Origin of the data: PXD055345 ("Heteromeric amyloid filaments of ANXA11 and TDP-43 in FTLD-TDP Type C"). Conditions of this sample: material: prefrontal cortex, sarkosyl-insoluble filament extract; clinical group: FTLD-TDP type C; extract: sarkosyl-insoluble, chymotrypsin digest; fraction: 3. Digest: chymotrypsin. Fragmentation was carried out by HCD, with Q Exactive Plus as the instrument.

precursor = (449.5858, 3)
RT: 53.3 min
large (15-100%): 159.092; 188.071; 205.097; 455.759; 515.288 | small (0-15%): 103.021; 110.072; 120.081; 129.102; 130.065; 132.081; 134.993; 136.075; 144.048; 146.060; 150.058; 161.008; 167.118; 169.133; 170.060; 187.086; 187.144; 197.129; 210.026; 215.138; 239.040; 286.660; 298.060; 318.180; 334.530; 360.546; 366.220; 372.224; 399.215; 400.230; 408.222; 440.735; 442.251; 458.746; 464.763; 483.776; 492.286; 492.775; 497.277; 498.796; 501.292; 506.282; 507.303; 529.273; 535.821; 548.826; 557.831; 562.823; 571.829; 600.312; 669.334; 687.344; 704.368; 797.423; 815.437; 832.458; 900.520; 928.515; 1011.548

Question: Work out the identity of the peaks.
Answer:
205.10: y1 +W
318.18: y2 +I
400.23: b3 +RKD
529.27: b4 +E
600.31: b5 +A
687.34: b6 +S
815.44: b7 +K
408.22: b7++
928.52: b8 +I
464.76: b8++
515.29: b9++ +T
571.83: b10++ +I
187.09: y1-H2O
669.33: b6-H2O
797.42: b7-H2O
399.22: b7-H2O++
455.76: b8-H2O++
1011.55: b9-H2O
506.28: b9-H2O++
562.82: b10-H2O++
900.52: a8
187.14: int IT-CO
197.13: int IT-H2O
215.14: int IT
159.09: imm. W

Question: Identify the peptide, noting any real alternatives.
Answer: {"RKDEASKITIW": "99%"}

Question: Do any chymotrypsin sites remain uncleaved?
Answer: None were missed.